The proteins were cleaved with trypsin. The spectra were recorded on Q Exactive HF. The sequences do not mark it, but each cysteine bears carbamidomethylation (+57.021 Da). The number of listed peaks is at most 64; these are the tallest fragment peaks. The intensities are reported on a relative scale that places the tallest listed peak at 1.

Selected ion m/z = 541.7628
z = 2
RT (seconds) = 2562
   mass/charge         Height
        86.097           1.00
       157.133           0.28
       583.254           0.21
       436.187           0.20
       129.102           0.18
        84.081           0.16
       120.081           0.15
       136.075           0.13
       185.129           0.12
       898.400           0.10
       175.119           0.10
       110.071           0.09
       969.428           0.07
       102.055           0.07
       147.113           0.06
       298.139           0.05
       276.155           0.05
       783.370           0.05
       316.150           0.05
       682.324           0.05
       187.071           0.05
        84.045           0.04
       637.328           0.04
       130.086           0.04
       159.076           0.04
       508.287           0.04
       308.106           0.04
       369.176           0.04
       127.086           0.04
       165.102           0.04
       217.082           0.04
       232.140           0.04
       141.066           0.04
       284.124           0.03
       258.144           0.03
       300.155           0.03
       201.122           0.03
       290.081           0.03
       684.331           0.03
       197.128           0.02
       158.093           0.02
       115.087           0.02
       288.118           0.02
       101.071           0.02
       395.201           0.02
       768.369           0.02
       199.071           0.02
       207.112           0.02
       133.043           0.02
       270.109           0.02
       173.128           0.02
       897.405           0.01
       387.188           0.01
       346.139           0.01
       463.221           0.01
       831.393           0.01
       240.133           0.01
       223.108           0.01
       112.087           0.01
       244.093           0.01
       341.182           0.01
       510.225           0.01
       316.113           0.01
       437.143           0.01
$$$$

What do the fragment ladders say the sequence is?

Precursor record: m/z 541.7628 | charge 2+ | neutral mass 1081.511 Da.

y ladder, starting at 19.018 for water plus a proton, read from the C-terminus:
y1 147.113: +128.095 = K
y2 276.155: +129.042 = E
y3 436.187: +160.032 = C(+57.02)
y4 583.254: +147.067 = F
y5 682.324: +99.070 = V
y6 783.370: +101.046 = T
y7 898.400: +115.030 = D
y8 969.428: +71.028 = A
MH+ exceeds the last y ion by 113.09, corresponding to L/I

b ladder as read from the N-terminus, with a proton (1.007) as the base:
b2 185.129: +184.122 = a gap that could be A + L/I
b3 300.155: +115.026 = D

The spectrum is assigned to IADTVFCEK, calculated mass 1081.511 Da. Telling L from I takes more than these masses.

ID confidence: confident
Peak annotations: y(1) at 147.113 | y(2) at 276.155 | y(3) at 436.187 | y(4) at 583.254 | y(5) at 682.324 | y(6) at 783.370 | y(7) at 898.400 | y(8) at 969.428 | b(2) at 185.129 | b(3) at 300.155 | y(1)-H2O at 129.102 | y(1)-NH3 at 130.086 | y(2)-H2O at 258.144 | a(2) at 157.133 | internal-AD-CO at 159.076 | internal-TV-CO at 173.128 | internal-AD at 187.071 | internal-DT-H2O at 199.071 | internal-TV at 201.122 | internal-DT at 217.082 | internal-ADT-H2O at 270.109 | internal-ADT at 288.118 | internal-CE at 290.081 | internal-DTV-H2O at 298.139 | internal-FC at 308.106 | internal-DTV at 316.150 | internal-ADTV at 387.188 | internal-DTVF at 463.221 | imm. E-H2O at 84.045 | imm. K-NH3 at 84.081 | imm. L/I at 86.097 | imm. E at 102.055 | imm. F at 120.081 | imm. C(cam) at 133.043